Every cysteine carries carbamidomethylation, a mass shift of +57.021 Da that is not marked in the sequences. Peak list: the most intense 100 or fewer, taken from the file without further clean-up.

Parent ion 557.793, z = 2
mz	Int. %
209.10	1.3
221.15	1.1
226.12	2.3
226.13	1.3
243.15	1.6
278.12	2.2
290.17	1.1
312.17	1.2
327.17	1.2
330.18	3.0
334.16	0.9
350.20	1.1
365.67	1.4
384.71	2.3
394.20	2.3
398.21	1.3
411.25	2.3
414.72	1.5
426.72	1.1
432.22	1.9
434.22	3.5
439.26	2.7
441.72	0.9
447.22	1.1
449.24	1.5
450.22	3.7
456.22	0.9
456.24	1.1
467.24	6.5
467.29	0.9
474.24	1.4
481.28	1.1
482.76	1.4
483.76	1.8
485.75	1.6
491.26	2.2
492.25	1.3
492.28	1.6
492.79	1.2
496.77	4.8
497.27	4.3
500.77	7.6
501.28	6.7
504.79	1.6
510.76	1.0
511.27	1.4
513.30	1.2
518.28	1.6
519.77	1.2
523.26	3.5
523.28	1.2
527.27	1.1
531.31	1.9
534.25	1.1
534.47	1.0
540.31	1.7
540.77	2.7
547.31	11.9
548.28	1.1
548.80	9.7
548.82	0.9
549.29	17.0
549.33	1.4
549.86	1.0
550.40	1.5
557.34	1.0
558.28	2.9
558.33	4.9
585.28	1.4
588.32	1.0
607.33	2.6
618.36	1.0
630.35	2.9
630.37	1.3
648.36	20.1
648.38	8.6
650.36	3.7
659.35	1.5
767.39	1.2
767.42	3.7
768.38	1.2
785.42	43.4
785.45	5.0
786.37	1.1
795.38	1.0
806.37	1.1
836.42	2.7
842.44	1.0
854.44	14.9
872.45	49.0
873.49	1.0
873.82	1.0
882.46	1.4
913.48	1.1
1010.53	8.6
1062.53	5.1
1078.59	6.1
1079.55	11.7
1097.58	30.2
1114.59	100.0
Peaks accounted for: 1114.59: precursor, 872.45: y7, 785.42: y6, 648.36: y5, 549.29: precursor-NH3 2+, 854.44: y7-H2O, 547.31: y4, 548.80: precursor-H2O 2+, 500.77: y8 2+, 501.28: y8 2+ iso1, 467.24: b4, 450.22: b4-NH3, 434.22: y3, 330.18: b3, 630.35: y5-H2O, 226.12: b2-NH3, 449.24: b4-H2O, 474.24: int TLCV, 312.17: b3-H2O, 768.38: y6-NH3
Ranked matches:
1) NKSHTLCVR: 99%
Mods: only the fixed ones
Formula: C45H79N17O14S
Neutral mass: 1113.571 Da
Order not shown by the fragments: C7-R9

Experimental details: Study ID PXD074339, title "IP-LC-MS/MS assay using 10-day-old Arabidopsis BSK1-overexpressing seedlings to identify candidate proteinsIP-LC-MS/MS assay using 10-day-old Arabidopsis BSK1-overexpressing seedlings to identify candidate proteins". Source organism: Arabidopsis thaliana. Sample details: material: seedlings; time: 10 days; extract: anti-GFP immunoprecipitation. The proteins had been digested by trypsin. Instrument: timsTOF Pro; fragmentation: CID.